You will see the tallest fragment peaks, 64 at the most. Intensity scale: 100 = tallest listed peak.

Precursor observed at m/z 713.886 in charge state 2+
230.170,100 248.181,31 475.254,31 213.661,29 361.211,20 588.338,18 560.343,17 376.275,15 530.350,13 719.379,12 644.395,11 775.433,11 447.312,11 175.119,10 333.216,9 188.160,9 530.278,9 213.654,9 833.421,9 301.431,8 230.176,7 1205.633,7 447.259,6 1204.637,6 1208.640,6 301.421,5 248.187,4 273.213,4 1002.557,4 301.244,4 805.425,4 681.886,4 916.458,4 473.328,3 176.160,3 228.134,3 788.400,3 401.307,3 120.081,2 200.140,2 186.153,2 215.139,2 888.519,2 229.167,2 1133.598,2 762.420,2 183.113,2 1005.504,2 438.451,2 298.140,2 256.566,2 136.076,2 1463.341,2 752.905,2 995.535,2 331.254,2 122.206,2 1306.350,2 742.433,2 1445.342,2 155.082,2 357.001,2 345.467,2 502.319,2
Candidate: (tmt)-MNLMNM(ox)AK(tmt) (confidence 99%)
Modified residues: a TMT 6/10/11-plex tag on the N-terminus, oxidation on M6 and a TMT 6/10/11-plex tag on K8
Explained intensity: 59%
Backbone bonds with an ion: 7 of 7
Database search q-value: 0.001
Neutral mass: 1425.757 Da
Annotated peaks: intact tag (230.170); b2 (475.254); b1 (361.211); b3 (588.338); a3 (560.343); y1 (376.275); y3-64 (530.350); b4 (719.379); y4-64 (644.395); y5-64 (775.433); y2 (447.312); a1 (333.216); b5 (833.421); a2 (447.259); y7-64 (1002.557); a5 (805.425); p-64^2 (681.886); b6-64 (916.458); y6-64 (888.519)

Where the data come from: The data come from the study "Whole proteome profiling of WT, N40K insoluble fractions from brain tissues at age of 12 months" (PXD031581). Sample from Mus musculus. Conditions of this sample: run type: fraction series; material: hippocampus; time: 12 months of age; extract: RIPA-insoluble fraction (8 M urea, 2% SDS); tmt mix: wild type and N40K transgenic; fraction: 36. The digestion used trypsin. Data were collected with HCD fragmentation on Q Exactive HF.